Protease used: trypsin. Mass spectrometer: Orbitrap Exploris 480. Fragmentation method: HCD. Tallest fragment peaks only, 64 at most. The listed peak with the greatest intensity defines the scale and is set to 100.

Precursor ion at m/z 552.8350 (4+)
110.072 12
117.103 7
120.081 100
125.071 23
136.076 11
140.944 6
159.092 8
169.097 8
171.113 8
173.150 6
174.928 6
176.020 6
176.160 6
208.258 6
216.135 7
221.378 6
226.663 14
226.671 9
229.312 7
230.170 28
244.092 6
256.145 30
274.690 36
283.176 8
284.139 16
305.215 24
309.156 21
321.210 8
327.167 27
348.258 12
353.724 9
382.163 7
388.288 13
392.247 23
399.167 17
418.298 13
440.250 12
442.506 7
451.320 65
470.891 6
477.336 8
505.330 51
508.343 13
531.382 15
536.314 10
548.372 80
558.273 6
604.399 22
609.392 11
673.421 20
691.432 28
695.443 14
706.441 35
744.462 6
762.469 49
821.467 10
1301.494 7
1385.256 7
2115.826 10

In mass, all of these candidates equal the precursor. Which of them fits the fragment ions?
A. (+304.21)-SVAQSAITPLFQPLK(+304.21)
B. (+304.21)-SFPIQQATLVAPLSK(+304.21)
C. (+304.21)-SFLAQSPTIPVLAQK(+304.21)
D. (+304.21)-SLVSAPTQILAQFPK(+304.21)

D
Looking at matched b and y ions, we get 2 for A, 2 for B, 2 for C and 9 for D.

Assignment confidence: very high
Peak annotations: 120.081: imm. F, 169.097: internal AP, 274.690: y(2)++, 305.215: cleaved tag, 309.156: internal PTQ-H2O, 327.167: internal PTQ, 392.247: b(1), 440.250: internal PTQI, 451.320: y(1), 477.336: a(2), 505.330: b(2), 548.372: y(2), 604.399: b(3), 673.421: b(4)-H2O, 691.432: b(4), 695.443: y(3), 744.462: b(5)-H2O, 762.469: b(5)